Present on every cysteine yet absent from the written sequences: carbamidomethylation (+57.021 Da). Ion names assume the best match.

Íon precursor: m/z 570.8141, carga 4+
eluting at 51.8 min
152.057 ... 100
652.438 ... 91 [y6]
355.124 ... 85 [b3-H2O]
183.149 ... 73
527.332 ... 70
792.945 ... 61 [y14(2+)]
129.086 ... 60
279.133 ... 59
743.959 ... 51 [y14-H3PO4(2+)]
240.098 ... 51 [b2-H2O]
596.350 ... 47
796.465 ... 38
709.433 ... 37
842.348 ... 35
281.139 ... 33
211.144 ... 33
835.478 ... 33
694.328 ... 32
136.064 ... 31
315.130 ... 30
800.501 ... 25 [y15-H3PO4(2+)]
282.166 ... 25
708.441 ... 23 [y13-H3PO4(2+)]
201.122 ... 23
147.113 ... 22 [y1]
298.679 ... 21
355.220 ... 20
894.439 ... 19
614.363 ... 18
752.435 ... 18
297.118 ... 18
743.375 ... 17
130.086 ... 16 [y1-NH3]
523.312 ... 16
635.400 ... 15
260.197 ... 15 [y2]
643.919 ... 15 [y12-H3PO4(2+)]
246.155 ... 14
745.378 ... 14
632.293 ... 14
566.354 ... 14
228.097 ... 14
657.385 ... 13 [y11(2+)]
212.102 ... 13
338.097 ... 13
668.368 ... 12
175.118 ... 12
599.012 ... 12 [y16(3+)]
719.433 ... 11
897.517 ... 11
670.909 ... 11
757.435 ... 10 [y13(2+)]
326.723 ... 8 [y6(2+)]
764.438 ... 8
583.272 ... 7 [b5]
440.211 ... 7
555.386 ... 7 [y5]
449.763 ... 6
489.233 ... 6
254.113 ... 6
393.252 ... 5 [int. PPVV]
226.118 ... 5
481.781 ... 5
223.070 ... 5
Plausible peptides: {"EQDLPLAEAVRPKT[Phospho]PPVVIK": "almost certain, 99%"}
Modified residues: phosphorylation on T14
Matched intensity: 32%
Bonds covered: 9 of 19
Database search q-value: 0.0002
From protein: Synapse-associated protein 1 (SYAP1, Q96A49)
Protein positions: 235-254
Organism: Homo sapiens
Precursor neutral mass: 2279.227 Da

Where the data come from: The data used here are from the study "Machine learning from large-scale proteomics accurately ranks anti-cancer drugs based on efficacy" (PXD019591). The specimen is from Homo sapiens. Sample details: material: cancer cell line. Digestion was done with trypsin. Mass spectrometer: Q Exactive Plus.